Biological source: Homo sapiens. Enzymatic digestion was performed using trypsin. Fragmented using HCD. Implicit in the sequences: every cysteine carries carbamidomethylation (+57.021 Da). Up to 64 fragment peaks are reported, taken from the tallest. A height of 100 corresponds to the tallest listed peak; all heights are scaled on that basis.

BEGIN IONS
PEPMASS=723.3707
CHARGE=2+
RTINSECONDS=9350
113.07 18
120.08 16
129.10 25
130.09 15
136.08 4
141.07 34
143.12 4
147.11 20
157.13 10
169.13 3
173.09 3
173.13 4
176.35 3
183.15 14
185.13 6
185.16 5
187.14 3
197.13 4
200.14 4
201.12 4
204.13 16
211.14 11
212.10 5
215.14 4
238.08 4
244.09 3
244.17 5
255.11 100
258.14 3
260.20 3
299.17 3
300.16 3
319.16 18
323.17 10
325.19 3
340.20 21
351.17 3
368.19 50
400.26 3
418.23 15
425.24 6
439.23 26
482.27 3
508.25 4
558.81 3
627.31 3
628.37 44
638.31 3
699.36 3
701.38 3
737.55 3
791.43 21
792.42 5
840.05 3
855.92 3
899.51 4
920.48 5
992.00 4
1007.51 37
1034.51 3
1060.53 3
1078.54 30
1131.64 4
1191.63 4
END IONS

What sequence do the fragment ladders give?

The precursor m/z of 723.3707 at charge 2+ translates to a neutral mass of 1444.727 Da.

Stepping through the y ions from the C-terminus, beginning from water plus a proton (19.018):
y1 147.11: +128.09 = K
y2 204.13: +57.02 = G
y3 319.16: +115.03 = D
y4 418.23: +99.07 = V
y6 628.37: +210.14 = a gap (could be L/I + P, in either order)
y7 791.43: +163.06 = Y
y8 920.48: +129.05 = E
y9 1007.51: +87.03 = S
y10 1078.54: +71.03 = A
y11 1191.63: +113.09 = L/I
Between the last y ion and the whole peptide (MH+): 254.10 = an unread stretch

b ladder (N-terminus first), start = proton (1.007):
b1 141.07: +140.06 = P with the terminal +43.01
b2 255.11: +114.04 = N
b3 368.19: +113.08 = L/I
b4 439.23: +71.04 = A

These steps get as far as [Carbamyl]-PNLASEY[210.14]VDGK, leaving the gaps open. Any L could be I.

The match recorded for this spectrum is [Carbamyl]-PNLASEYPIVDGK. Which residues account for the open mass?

210.14: PI, 210.137 by calculation
Its calculated mass is 1444.720 Da, and the precursor gives 1444.727.

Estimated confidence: near certain
Ions assigned: 113.07 a1, 129.10 y1-H2O, 130.09 y1-NH3, 136.08 imm Y, 141.07 b1, 147.11 y1, 157.13 int LA-CO, 183.15 int PI-CO, 185.13 int LA, 204.13 y2, 211.14 int PI, 238.08 b2-NH3, 255.11 b2, 299.17 int NLA, 319.16 y3, 340.20 a3, 351.17 b3-NH3, 368.19 b3, 418.23 y4, 425.24 int PIVD, 439.23 b4, 508.25 b5-H2O, 628.37 y6, 791.43 y7, 920.48 y8, 1007.51 y9, 1060.53 y10-H2O, 1078.54 y10, 1191.63 y11